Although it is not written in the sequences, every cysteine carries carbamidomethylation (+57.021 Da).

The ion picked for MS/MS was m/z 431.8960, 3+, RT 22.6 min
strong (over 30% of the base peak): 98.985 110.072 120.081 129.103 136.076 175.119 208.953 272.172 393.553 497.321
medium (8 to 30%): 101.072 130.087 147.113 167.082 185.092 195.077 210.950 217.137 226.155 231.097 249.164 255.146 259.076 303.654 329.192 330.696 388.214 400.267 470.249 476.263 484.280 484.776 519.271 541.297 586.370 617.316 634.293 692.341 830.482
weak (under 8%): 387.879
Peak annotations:
mz,ion
497.32,y4
136.08,imm Y
110.07,imm H
272.17,y2
175.12,y1
393.55,y10+++
249.16,y4++
484.28,y8++
634.29,b6
400.27,y3
330.70,y5++
185.09,a2
255.15,y2-NH3
830.48,y7
519.27,int. PNHGL
195.08,b2-H2O
541.30,y9++
Call: DPNHGLYPKPR
Estimated probability: 99%
Other candidates: nothing close
Mods: none
Monoisotopic mass: 1292.6626 Da
Precursor error: +2.8 ppm
Share of listed intensity explained: 44%
Backbone bonds with an ion: 9 of 10
Stretches of unproven order: G5-L6

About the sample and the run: The sample originates from Homo sapiens. Sample details: method: label-free. The peptides result from digestion with trypsin. Fragmentation mode: HCD.